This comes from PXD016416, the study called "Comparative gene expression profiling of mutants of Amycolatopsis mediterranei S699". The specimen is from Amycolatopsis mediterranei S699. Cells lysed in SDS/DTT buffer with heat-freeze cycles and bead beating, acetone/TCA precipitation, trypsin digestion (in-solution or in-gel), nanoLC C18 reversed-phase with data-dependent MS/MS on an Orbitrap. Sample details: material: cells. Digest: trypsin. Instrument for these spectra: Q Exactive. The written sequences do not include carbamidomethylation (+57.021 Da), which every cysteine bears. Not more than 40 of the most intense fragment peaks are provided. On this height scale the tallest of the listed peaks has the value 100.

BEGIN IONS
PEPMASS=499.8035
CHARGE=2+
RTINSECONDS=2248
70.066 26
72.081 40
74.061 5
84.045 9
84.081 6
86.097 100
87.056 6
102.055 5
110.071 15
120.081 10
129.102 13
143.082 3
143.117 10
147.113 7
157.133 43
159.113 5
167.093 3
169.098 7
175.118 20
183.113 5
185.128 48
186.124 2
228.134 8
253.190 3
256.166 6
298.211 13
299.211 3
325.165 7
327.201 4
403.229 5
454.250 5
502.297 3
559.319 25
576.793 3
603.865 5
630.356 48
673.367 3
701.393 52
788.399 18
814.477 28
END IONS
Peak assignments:
- 175.118: y1 +R
- 403.229: y3 +VE
- 502.297: y4 +V
- 559.319: y5 +G
- 630.356: y6 +A
- 701.393: y7 +A
- 814.477: y8 +L
- 185.128: b2 +AL
- 298.211: b3 +L
- 157.133: a2
- 143.082: AA internal
- 228.134: AGV internal
- 256.166: LAA internal
- 327.201: AGVV internal
- 72.081: immonium V
- 84.045: immonium E-H2O
- 86.097: immonium L/I
- 102.055: immonium E
Proposed peptide: ALLAAGVVER (confidence 99%)
Mods: none
Mass error: +0.4 ppm
Share of listed intensity explained: 74%